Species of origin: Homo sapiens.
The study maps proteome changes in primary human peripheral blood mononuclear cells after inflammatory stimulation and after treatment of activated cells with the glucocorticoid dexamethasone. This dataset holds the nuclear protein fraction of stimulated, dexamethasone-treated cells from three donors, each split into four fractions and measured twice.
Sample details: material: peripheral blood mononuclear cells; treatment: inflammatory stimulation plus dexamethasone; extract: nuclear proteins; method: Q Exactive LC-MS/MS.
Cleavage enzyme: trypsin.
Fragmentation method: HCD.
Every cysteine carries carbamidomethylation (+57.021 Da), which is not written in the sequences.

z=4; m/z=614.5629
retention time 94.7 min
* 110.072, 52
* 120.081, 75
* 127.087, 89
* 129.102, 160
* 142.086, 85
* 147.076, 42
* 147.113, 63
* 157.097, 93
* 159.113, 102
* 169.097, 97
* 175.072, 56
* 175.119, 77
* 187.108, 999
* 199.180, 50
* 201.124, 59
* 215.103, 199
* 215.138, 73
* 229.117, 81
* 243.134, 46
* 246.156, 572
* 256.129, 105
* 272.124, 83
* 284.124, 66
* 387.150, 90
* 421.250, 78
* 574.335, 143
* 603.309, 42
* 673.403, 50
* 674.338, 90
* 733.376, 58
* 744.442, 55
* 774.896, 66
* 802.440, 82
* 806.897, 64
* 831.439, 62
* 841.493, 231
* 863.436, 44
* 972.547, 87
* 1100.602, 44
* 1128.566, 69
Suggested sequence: DVSSVELLM(+15.99)NNHQGIKAEIDAR, near certain
Modifications: oxidation on M9; Elemental formula: C102H171N31O37S; Theoretical neutral mass: 2454.2173 Da; Precursor error: +2.1 ppm; Explained intensity: 61%; From protein: Spectrin beta chain, non-erythrocytic 1 (SPTBN1, Q01082); Location: 1942-1963; Taxon: Homo sapiens; Precursor neutral mass: 2454.222 Da; Residues the ladder does not order: D1-V2, S3-L7, N10-H12, G14-I15, K16-A17, E18-D20
Fragment ions: 175.119 is y1, 246.156 is y2, 603.309 is y5, 802.440 is y7, 972.547 is y9, 1100.602 is y10, 733.376 is y13^2, 806.897 is y14^2, 863.436 is y15^2, 215.103 is b2, 774.896 is y14-CH4SO^2, 831.439 is y15-CH4SO^2, 284.124 is b3-H2O, 187.108 is a2, 147.076 is internal-SS-CO, 175.072 is internal-SS, 201.124 is internal-VE-CO, 215.138 is internal-EL-CO, 229.117 is internal-VE, 243.134 is internal-EL, 110.072 is imm H